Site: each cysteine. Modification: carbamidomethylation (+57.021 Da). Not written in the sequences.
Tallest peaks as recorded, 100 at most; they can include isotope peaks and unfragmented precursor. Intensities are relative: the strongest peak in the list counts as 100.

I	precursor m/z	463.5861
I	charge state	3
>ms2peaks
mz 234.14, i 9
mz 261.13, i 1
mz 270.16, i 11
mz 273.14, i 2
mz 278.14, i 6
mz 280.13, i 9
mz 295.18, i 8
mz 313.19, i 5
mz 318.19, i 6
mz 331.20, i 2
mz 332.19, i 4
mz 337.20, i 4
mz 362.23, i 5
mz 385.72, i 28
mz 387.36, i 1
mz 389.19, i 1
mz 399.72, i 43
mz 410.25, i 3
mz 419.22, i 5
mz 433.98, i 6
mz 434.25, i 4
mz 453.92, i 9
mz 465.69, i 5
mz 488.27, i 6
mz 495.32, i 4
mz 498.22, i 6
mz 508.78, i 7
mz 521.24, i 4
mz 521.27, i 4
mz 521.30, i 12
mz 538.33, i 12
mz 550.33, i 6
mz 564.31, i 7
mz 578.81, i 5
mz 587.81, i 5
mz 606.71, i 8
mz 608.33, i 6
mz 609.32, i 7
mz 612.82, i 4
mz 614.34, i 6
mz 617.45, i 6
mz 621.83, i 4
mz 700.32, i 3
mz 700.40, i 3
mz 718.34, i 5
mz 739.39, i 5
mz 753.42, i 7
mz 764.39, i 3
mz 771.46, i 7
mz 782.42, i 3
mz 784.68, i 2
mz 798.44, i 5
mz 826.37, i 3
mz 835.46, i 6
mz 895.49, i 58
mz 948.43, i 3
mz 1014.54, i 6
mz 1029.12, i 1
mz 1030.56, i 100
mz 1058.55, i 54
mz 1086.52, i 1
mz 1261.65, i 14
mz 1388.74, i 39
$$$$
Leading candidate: RRPQPYPYPSK [0.99]
Molecular formula: C64H97N19O16
Theoretical neutral mass: 1387.7361 Da
Precursor error: +0.3 ppm
Matched intensity: 57%
Bond coverage: 6 of 10
From protein: Thioredoxin-related transmembrane protein 1 (TMX1, Q9H3N1)
Location: 212-222
Protein's organism: Homo sapiens
Order not shown by the fragments: R1-Q4, P9-S10
Fragment assignments: 313.19 y3-H2O, 318.19 b5++, 331.20 y3, 389.19 QPY internal, 399.72 b6++, 521.24 PYPY internal, 521.27 b8-NH3++, 521.30 b4-NH3, 538.33 b4, 612.82 b10-H2O++, 621.83 b10++, 798.44 b6, 895.49 b7, 1030.56 a8, 1058.55 b8, 1388.74 precursor

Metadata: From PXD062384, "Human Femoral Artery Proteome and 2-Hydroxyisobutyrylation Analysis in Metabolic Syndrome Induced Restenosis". This sample is of Homo sapiens origin. Proteolytic enzyme: trypsin. The instrument used was timsTOF Pro. The software merged each recognised isotope cluster into one peak at charge 1.